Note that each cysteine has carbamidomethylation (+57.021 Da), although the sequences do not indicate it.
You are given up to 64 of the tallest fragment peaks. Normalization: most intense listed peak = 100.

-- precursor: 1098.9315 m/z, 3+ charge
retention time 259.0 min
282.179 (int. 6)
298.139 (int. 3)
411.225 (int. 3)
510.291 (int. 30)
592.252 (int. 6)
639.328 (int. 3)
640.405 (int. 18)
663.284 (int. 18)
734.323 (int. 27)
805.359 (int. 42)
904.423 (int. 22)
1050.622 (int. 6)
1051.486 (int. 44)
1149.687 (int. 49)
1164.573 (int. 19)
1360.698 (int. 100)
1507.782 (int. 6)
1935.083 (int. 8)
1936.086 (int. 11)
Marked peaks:
592.252  y5
663.284  y6 +A
734.323  y7 +A
805.359  y8 +A
904.423  y9 +V
1051.486  y10 +F
1164.573  y11 +L
1360.698  y13 +PV
1507.782  y14 +F
640.405  b6
1050.622  b10
1149.687  b11 +V
1935.083  b18
282.179  b3-NH3
510.291  b5-NH3
298.139  internal PEA
411.225  internal IPEA
1936.086  b18 13C
Top candidate: LKGIDIPEALVPLAIDEFPVLFVAAACAEGR
P(correct): 0.90
Other possibilities: n/a
PTMs: only the fixed ones | Monoisotopic mass: 3293.7734 Da | Intensity explained: 99% | Source protein: 3-phosphoshikimate 1-carboxyvinyltransferase (aroA, Q88M05) | Species: Pseudomonas putida | Neutral mass: 3293.773 Da | Residues the ladder does not order: L1-I6, P7-L10, P12-E17, P19-V20, C27-R31

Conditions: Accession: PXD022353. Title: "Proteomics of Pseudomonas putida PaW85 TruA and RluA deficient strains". Origin (species): Pseudomonas putida KT2440. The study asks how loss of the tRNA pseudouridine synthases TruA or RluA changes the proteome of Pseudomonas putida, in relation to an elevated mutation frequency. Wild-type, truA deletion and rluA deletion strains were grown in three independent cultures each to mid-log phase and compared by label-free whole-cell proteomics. Sample details: strain: PaW85 (KT2440 isogenic); material: whole cells; genotype: wild type; medium: M9 glucose + casamino acids; time: mid-log phase. The protein sample was treated with trypsin for digestion. Tandem mass spectra were obtained on LTQ Orbitrap XL.